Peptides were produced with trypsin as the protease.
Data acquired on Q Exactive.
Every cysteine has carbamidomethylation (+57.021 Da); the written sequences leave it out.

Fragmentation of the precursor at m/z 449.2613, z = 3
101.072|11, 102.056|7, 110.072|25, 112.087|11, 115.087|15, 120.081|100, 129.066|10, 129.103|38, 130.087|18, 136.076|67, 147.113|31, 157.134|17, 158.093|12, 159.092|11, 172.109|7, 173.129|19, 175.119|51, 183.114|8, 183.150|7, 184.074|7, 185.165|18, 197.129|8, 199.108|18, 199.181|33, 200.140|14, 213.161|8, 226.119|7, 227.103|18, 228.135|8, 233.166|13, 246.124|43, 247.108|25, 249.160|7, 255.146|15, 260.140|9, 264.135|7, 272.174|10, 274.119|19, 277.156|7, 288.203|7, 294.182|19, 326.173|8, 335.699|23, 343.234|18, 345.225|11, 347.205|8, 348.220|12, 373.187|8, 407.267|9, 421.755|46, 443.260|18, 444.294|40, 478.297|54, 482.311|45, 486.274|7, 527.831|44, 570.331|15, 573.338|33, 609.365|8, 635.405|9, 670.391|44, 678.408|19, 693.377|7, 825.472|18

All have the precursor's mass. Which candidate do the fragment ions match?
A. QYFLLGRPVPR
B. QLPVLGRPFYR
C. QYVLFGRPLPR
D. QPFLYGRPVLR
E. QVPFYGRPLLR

Best fit: C
The counts of b and y ions that match are 4 for A, 2 for B, 8 for C, 6 for D and 4 for E.

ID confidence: 99%
Fragment matches: 101.072 a1; 112.087 imm R-NH3; 120.081 imm F; 136.076 imm Y; 158.093 y1-NH3; 175.119 y1; 185.165 VL-CO internal; 213.161 VL internal; 255.146 y2-NH3; 264.135 a2; 272.174 y2; 274.119 b2-H2O; 348.220 y6²⁺; 373.187 b3-H2O; 421.755 y7²⁺; 443.260 precursor-H2O³⁺; 478.297 y8²⁺; 482.311 y4; 486.274 b4-H2O; 527.831 y9²⁺; 609.365 y10²⁺; 678.408 y6-NH3; 825.472 y7-NH3